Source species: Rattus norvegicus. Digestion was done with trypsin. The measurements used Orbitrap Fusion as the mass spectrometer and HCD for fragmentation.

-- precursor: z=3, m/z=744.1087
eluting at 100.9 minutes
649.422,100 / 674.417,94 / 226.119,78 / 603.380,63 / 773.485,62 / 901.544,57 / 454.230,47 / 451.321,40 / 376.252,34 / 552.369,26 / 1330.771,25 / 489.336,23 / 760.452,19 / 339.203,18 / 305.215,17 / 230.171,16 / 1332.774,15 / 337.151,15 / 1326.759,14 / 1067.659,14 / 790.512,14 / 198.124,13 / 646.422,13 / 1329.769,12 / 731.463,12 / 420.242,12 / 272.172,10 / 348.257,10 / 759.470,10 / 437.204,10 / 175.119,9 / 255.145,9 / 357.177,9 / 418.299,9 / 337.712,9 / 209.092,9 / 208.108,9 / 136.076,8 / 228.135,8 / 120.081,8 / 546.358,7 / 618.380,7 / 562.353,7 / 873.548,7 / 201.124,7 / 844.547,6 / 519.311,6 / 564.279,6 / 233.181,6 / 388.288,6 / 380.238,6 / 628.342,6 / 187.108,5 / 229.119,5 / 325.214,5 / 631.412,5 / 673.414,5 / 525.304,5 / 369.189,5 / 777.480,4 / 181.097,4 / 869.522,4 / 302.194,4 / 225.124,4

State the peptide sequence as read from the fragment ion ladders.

With m/z 744.1087 and charge 3+, the precursor has a neutral mass of 2229.304 Da.

For the y series, read from the C-terminus and start from water plus a proton (19.018):
y1 451.321: +432.303 = K(+304.21)
y2 552.369: +101.048 = T
y3 649.422: +97.053 = P
y4 777.480: +128.058 = Q
y? 1329.769: +552.289 = a gap, not read here
Step from the last y ion to MH+: 900.54 = a gap, not read here

b series | from N-terminus | start H+ (1.007):
b1 376.252: +375.245 = A with the terminal +304.21
b2 489.336: +113.084 = L/I
b3 603.380: +114.044 = N
b4 674.417: +71.037 = A
b5 773.485: +99.068 = V
b6 901.544: +128.059 = Q

These steps get as far as (tmtpro)-ALNAVQ<gap 552.289>QPTK(tmtpro), leaving the gaps open. Any L could be I.

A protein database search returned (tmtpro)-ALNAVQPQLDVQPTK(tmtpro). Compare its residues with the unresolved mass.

Gap 552.289 -> PQLDV (552.291)
Calculated mass 2229.298 Da; observed 2229.304 Da.

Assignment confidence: near certain
Fragment matches:
QP-CO internal: 198.124
LD-CO internal: 201.124
QP internal: 226.119
LN internal: 228.135
LD internal: 229.119
intact tag: 305.215
y3(2+): 325.214
PQL internal: 339.203
a1: 348.257
QLD internal: 357.177
b1: 376.252
y4-H2O(2+): 380.238
y1: 451.321
PQLD internal: 454.230
b2: 489.336
y2: 552.369
b3: 603.380
y3-H2O: 631.412
a4: 646.422
y3: 649.422
b4: 674.417
y4-H2O: 759.470
y4-NH3: 760.452
b5: 773.485
y4: 777.480
a6: 873.548
b6: 901.544
y9: 1329.769